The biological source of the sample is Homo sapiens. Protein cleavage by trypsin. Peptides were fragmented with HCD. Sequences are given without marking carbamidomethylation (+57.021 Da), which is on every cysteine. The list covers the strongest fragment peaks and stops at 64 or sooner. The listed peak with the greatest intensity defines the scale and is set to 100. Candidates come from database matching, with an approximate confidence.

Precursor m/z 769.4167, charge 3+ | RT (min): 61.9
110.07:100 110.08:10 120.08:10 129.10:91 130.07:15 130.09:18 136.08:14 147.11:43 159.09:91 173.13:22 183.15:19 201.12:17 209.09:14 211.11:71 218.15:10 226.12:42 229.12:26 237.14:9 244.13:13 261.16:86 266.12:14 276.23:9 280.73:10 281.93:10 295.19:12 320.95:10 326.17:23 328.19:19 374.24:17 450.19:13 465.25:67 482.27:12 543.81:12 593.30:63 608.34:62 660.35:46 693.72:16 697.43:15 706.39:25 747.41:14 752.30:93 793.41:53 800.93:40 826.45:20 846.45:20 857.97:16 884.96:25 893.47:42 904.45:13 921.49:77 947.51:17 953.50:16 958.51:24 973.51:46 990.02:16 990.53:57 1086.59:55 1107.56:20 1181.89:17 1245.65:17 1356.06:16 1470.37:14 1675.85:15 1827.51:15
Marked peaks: 147.11 -> y1 +K, 261.16 -> y2 +N, 374.24 -> y3 +I, 608.34 -> y5 +SF, 973.51 -> y8 +DHL, 1086.59 -> y9 +L, 543.81 -> y9^2+, 800.93 -> y14^2+, 660.35 -> y17^3+ +HQL, 229.12 -> b2 +(ac)-SV, 328.19 -> b3 +V, 465.25 -> b4 +H, 593.30 -> b5 +Q, 706.39 -> b6 +L, 793.41 -> b7 +S, 921.49 -> b9 +AG, 1107.56 -> b10 +W, 893.47 -> b16^2+, 129.10 -> y1-H2O, 130.09 -> y1-NH3, 244.13 -> y2-NH3, 211.11 -> b2-H2O, 846.45 -> b8-H2O, 904.45 -> b9-NH3, 884.96 -> b16-NH3^2+, 201.12 -> a2, 237.14 -> internal VH, 266.12 -> internal HQ, 110.07 -> imm H, 120.08 -> imm F, 159.09 -> imm W
ID: (ac)-SVVHQLSAGWLLDHLSFINK
Probability: 99%
Next best: n/a
Molecular formula: C107H164N28O29
Calculated mass: 2305.2219 Da
Precursor mass error: +2.8 ppm
Backbone bonds with an ion: 15 of 19